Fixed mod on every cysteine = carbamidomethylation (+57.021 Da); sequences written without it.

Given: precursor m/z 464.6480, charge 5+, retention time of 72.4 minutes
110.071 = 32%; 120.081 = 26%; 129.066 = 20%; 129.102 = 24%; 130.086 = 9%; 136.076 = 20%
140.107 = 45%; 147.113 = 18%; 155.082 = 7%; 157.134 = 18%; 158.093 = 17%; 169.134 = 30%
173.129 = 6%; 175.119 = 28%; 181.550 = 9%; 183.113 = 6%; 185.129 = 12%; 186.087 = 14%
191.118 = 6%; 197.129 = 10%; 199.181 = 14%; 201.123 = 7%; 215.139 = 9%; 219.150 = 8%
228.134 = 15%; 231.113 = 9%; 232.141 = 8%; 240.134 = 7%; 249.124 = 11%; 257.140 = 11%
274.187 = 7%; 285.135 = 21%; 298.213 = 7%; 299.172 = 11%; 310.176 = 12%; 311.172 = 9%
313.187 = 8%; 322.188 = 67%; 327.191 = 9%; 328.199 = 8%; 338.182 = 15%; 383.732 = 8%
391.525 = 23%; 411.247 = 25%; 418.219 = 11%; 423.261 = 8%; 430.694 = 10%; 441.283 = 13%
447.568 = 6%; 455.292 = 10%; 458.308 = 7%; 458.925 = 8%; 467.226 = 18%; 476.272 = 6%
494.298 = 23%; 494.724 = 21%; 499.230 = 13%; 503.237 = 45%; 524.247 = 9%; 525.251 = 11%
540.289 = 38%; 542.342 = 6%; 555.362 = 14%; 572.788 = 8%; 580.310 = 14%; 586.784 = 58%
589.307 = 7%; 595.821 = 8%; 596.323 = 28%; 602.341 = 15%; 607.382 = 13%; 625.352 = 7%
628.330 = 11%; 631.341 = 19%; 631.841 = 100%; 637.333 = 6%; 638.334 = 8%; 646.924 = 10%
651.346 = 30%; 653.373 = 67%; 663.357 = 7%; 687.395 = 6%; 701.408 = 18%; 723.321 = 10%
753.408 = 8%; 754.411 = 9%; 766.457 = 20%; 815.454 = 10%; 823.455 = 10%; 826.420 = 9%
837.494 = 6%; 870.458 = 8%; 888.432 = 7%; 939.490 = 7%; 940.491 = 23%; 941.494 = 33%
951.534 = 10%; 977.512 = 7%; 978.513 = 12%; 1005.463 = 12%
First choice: HFVDSHHQK[Propionyl]PVNAIIEHVR
ID confidence: probable, 90%
Calculated monoisotopic mass: 2318.2032 Da
Intensity explained: 31%
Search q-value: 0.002
Fragment annotation: 175.119: y1 | 274.187: y2 | 411.247: y3 | 540.289: y4 | 653.373: y5 | 327.191: y5 2+ | 766.457: y6 | 383.732: y6 2+ | 837.494: y7 | 951.534: y8 | 476.272: y8 2+ | 285.135: b2 | 499.230: b4 | 723.321: b6 | 430.694: b7 2+ | 494.724: b8 2+ | 586.784: b9 2+ | 391.525: b9 3+ | 158.093: y1-NH3 | 257.140: a2 | 298.213: int AII | 299.172: int NAI | 311.172: int PVN | 110.071: Imm-H | 120.081: Imm-F

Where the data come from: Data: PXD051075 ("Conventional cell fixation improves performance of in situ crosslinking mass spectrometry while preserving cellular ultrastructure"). The study covers Escherichia coli and Homo sapiens. Experimental condition: strain: A549; material: cells; treatment: 4% formaldehyde fixation; dose: 1 mM labeling reagent; time: 30 min labeling; medium: Ham's F-12K with 10% FBS. The protease here was trypsin. Instrument and fragmentation method: Orbitrap Eclipse, HCD.